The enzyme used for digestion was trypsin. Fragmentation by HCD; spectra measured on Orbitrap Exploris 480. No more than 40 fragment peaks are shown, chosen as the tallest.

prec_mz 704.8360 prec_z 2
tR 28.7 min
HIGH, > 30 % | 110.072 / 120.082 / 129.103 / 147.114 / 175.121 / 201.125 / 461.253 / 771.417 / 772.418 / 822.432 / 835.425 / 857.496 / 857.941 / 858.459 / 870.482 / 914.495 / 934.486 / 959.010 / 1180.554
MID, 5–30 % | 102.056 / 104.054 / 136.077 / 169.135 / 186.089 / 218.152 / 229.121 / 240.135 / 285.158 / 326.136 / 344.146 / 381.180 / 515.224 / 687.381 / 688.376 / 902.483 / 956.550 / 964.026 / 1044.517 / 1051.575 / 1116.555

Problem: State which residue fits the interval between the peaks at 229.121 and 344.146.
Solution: Gap: 115.025 | Match: aspartate (D) | Residue mass: 115.027

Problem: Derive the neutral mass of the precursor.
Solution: 1407.657 Da = 2 × (m/z − 1.00728).

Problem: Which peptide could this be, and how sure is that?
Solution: EVDMVM[+15.9949]NLGWAK
ID confidence: 0.99

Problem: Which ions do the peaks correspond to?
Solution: y1-18 129.10; a2 201.13; y7 835.43; y8 934.49; y4 461.25; y1 147.11; y10 1180.55; y7-64 771.42; y8-64 870.48; b3-18 326.14; y6 688.38; a1 102.06; NLG internal 285.16; b2 229.12; y2 218.15; b3 344.15; y10-64 1116.56; M immonium 104.05

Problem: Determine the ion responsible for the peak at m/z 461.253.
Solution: m/z 461.253: y4, the last 4 residues (GWAK), charge 1+.